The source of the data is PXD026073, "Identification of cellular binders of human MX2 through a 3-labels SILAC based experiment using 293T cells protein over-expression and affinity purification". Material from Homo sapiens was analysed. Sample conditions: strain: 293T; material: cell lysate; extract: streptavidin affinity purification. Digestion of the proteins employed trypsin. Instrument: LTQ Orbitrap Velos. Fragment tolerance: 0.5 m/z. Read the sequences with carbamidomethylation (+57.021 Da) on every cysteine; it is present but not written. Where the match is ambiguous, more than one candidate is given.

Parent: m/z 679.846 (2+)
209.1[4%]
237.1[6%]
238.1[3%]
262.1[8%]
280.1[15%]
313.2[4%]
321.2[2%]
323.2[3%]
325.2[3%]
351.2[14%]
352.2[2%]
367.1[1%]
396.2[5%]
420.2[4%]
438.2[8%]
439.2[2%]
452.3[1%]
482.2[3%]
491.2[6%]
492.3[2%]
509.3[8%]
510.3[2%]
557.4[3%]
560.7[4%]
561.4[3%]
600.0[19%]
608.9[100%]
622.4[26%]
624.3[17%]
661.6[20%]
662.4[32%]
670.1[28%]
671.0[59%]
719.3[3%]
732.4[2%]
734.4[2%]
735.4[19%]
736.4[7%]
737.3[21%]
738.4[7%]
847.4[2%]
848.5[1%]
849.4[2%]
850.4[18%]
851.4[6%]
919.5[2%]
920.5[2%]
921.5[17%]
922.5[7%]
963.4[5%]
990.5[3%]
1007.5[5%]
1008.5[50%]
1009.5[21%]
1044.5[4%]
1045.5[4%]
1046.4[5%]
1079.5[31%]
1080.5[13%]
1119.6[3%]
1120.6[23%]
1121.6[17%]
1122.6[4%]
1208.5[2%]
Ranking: {"AAHASADLPEASSK(+4.03)": "99%"}
Modified residues: a SILAC label on K14
Calculated mass: 1357.6776 Da
Intensity explained: 74%
Protein match: Protein PRRC2B (PRRC2B, Q5JSZ5)
Position in protein: 1496-1509
Residues whose order the peaks leave open: P9-E10
Labelled peaks: y(2) at 238.1; b(3)-H2O at 262.1; b(3) at 280.1; a(4) at 323.2; y(3) at 325.2; b(4) at 351.2; b(4) isotope at 352.2; y(4) at 396.2; b(5)-H2O at 420.2; b(5) at 438.2; b(5) isotope at 439.2; b(6)-H2O at 491.2; b(6)-H2O isotope at 492.3; b(6) at 509.3; b(6) isotope at 510.3; y(12)-H2O^2 at 600.0; y(12)^2 at 608.9; y(6) at 622.4; b(7) at 624.3; precursor-H2O^2 at 671.0; b(8)-H2O at 719.3; y(7) at 735.4; y(7) isotope at 736.4; b(8) at 737.3; b(8) isotope at 738.4; y(8) at 850.4; y(8) isotope at 851.4; y(9) at 921.5; y(9) isotope at 922.5; b(10) at 963.4; y(10)-H2O at 990.5; y(10) at 1008.5; y(10) isotope at 1009.5; y(11) at 1079.5; y(11) isotope at 1080.5; b(13) at 1208.5